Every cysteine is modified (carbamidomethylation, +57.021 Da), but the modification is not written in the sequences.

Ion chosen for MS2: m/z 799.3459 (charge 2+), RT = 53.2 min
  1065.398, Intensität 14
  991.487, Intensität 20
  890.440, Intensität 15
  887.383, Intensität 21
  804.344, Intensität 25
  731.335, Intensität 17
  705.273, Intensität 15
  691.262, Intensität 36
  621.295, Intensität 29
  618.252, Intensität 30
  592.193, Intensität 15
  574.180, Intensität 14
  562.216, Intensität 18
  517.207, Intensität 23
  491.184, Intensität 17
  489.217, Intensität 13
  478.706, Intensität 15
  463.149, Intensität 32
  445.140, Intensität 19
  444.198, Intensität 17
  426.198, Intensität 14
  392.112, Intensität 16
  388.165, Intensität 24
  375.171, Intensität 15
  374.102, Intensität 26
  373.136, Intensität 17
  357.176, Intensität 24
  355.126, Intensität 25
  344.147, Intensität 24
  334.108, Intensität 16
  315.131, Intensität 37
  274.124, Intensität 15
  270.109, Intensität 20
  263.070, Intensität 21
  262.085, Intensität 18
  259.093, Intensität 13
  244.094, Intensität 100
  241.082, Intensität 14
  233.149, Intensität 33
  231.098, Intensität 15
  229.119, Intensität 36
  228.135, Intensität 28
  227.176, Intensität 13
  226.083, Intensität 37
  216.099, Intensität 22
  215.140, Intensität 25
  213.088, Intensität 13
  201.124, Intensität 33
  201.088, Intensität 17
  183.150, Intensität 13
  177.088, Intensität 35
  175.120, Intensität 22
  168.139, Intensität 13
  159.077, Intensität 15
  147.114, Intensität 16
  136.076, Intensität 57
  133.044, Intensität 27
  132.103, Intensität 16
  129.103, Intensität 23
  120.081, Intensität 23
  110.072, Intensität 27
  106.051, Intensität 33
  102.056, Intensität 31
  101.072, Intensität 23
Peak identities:
106.051	y1
177.088	y2
229.119	b2
344.147	b3
491.184	b4
562.216	b5
691.262	b6
804.344	b7
159.077	y2-H2O
887.383	b8-H2O
201.124	a2
102.056	imm. E
133.044	imm. C(cam)
Suggested sequence: VEDM(+15.99)AELTCLNEAS, confident, 99%
Mods: oxidation on M4
Explained intensity: 24%

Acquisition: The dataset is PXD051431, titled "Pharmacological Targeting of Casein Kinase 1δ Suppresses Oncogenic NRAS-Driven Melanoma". The specimen is from Homo sapiens. The study asks how oncogenic NRAS Q61 mutants are stabilised in melanoma and identifies CK1δ and the deubiquitinase USP46 as regulators. Tandem affinity purification coupled to mass spectrometry was used to find interactors of FLAG-S-tagged NRAS Q61R and USP46, compared with an empty vector control, in melanoma cells. Sample conditions: strain: SK-MEL-103; material: cells; treatment: bait: FLAG-S-NRAS Q61R; extract: tandem affinity purification (anti-FLAG then S-protein). Enzymatic digestion was performed using trypsin. Peptides were fragmented with HCD and the spectra were recorded on Q Exactive.